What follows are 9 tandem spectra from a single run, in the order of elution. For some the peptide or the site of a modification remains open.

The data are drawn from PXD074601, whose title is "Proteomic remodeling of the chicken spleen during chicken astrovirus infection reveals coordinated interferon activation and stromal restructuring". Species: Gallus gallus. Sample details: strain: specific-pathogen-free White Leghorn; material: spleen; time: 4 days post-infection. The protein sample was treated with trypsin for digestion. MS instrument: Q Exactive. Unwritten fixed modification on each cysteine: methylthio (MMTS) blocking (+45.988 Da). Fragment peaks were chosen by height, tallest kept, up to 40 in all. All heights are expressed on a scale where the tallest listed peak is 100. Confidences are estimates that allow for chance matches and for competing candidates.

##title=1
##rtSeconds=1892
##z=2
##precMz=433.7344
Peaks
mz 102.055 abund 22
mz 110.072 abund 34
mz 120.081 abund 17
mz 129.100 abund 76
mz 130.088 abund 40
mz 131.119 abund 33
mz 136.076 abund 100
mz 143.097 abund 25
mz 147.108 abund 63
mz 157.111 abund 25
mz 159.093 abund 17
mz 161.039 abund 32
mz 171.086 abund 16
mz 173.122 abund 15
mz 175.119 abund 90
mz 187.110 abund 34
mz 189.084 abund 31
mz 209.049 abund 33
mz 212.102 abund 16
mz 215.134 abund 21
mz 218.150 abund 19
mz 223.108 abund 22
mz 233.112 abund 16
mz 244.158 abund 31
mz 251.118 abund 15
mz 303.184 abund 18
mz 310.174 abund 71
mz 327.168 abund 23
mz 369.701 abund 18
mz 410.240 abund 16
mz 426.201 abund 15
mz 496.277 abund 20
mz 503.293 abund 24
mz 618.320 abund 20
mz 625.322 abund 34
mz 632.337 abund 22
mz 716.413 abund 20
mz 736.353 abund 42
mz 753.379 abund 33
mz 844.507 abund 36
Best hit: IQESVYK (85%)
Molecular formula: C39H63N9O13
Species: Gallus gallus
Order not shown by the fragments: S4-V5, Y6-K7
Fragment annotation:
- immonium E, 102.055
- y1-NH3, 130.088
- immonium Y, 136.076
- y2, 310.174
- y4, 496.277
- y5, 625.322
- y6-NH3, 736.353
- y6, 753.379

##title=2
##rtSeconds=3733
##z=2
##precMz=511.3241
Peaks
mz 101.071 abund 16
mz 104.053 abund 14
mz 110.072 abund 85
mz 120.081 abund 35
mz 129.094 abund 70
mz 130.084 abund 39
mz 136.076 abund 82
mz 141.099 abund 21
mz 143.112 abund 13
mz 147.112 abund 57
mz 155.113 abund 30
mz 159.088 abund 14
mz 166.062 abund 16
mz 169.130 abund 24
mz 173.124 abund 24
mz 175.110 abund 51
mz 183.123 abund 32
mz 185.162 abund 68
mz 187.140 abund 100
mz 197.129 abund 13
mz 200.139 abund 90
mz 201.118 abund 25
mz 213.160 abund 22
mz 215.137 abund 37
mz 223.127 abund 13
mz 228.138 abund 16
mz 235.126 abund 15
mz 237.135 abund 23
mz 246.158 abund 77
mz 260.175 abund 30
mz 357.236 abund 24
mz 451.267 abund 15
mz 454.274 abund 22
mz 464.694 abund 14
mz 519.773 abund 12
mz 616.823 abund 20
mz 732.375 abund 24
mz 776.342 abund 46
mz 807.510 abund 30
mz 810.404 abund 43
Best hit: no reliable match

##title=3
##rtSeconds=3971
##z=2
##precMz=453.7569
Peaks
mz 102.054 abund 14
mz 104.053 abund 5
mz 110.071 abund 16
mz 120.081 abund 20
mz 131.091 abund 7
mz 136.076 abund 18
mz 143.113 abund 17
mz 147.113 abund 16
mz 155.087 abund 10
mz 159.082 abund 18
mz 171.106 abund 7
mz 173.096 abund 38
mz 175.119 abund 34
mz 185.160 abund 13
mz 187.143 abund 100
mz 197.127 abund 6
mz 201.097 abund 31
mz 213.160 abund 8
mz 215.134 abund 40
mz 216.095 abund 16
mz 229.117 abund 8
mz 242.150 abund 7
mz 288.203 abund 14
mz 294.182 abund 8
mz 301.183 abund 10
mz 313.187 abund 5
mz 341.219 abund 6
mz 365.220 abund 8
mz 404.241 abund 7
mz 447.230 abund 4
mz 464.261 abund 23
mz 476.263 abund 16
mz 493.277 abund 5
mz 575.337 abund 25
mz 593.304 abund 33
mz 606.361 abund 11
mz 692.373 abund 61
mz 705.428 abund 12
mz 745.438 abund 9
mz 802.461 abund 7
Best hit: TLVEFAAR (90%)
Molecular formula: C41H67N11O12
Order not shown by the fragments: T1-L2, F5-A7
Fragment annotation:
- immonium E, 102.054
- immonium F, 120.081
- y1, 175.119
- a2, 187.143
- b2-H2O, 197.127
- y4-NH3, 447.230
- y4, 464.261
- y5, 593.304
- y6, 692.373

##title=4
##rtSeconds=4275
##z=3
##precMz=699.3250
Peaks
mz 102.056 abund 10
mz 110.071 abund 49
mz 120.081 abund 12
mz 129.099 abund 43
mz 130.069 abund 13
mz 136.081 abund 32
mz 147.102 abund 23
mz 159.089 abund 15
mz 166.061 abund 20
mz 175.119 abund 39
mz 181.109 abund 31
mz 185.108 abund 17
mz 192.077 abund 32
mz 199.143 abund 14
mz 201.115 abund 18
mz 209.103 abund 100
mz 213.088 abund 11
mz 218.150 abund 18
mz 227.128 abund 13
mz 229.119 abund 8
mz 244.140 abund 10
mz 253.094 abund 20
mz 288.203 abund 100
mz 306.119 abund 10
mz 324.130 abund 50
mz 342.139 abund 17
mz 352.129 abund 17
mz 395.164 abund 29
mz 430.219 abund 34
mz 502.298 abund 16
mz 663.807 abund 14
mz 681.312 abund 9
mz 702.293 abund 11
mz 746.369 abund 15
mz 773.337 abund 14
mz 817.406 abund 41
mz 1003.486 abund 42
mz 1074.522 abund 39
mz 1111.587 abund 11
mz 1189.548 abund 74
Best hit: not identified

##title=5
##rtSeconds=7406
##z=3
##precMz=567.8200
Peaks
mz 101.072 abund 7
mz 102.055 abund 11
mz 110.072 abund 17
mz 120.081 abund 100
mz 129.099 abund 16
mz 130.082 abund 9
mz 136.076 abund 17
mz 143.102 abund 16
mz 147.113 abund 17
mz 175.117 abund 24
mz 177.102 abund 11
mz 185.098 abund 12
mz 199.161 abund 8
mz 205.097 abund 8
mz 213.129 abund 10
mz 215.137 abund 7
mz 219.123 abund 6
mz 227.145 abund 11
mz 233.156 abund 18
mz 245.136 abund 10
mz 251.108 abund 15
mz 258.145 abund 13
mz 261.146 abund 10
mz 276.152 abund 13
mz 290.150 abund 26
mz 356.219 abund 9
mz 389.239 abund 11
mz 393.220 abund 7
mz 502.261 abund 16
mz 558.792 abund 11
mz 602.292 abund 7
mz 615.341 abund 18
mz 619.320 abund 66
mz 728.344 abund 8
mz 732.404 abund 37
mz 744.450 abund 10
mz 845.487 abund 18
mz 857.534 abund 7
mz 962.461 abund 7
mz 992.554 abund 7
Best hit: no peptide assigned
Seems to contain ions of: AAFILPEFAR, 2+, precursor 567.82. Ions: y1 175.117, b3 290.150, y5 619.320, y6 732.404, y7 845.487, y8 992.554

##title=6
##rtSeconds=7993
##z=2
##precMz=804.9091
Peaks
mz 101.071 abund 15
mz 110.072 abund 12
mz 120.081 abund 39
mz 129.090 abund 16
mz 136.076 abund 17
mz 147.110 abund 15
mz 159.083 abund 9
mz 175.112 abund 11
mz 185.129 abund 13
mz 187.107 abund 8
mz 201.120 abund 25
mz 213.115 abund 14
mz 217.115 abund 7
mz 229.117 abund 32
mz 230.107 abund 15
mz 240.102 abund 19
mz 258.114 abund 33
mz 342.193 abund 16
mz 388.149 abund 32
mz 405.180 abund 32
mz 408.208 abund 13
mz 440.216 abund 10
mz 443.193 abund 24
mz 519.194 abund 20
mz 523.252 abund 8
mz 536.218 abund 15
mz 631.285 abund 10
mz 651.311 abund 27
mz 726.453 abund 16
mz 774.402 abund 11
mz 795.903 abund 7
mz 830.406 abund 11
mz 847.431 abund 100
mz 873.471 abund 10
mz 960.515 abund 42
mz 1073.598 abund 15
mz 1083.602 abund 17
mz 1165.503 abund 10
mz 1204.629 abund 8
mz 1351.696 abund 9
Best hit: no peptide assigned

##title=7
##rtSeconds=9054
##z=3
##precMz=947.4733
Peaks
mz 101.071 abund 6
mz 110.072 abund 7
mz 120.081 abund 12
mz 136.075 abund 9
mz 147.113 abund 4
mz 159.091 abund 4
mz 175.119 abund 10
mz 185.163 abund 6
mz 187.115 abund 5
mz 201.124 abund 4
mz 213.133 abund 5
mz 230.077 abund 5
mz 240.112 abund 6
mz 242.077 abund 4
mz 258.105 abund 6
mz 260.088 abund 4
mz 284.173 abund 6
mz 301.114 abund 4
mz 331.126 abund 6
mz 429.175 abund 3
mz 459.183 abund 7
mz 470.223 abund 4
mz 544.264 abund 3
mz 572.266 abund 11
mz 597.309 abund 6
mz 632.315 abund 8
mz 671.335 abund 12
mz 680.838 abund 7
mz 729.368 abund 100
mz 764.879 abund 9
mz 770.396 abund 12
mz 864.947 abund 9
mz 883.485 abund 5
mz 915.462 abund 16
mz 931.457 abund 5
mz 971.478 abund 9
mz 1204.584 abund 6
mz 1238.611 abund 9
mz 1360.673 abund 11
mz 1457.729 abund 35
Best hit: not identified

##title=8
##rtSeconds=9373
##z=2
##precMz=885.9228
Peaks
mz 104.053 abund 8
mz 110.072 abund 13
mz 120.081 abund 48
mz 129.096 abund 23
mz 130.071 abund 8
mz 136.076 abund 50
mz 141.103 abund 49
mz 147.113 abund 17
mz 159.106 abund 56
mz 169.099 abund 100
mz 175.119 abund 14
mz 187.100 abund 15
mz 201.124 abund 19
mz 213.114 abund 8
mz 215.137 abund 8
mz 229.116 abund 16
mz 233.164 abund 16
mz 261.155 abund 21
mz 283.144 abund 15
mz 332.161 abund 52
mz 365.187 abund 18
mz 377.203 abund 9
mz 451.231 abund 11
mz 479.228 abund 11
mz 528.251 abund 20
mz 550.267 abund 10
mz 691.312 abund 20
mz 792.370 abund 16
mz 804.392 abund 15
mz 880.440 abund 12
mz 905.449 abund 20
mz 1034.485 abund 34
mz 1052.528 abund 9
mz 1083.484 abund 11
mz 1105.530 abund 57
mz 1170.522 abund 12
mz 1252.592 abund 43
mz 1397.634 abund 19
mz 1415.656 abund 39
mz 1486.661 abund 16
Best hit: SVPAYFAETLYYSMK via the M+1 peak (90%)
Molecular formula: C84H120N16O24S
Order not shown by the fragments: S1-V2, P3-A4, S13-M14
Fragment annotation:
- immonium M, 104.053
- immonium F, 120.081
- immonium Y, 136.076
- y1, 147.113
- b2-H2O, 169.099
- internal-PAY, 332.161
- y3, 365.187
- internal-PAYF, 479.228
- y4, 528.251
- internal-PAYFA, 550.267
- y5, 691.312
- y13²⁺, 792.370
- y6, 804.392
- y7, 905.449
- y8, 1034.485
- y9, 1105.530
- y10, 1252.592
- y11-H2O, 1397.634
- y11, 1415.656

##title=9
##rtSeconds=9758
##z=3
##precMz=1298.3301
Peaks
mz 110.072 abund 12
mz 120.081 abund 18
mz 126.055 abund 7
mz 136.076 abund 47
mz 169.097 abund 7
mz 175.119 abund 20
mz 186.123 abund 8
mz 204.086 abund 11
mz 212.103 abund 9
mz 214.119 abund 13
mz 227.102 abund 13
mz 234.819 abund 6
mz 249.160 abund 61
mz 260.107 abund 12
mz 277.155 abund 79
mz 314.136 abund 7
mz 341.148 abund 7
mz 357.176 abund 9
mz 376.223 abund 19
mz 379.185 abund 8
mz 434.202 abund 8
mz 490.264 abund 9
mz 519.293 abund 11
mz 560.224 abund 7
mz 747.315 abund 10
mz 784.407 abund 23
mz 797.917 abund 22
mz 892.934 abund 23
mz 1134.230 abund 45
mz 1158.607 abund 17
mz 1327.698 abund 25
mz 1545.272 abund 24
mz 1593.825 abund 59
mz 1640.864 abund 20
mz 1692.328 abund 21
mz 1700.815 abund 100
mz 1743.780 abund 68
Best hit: no peptide assigned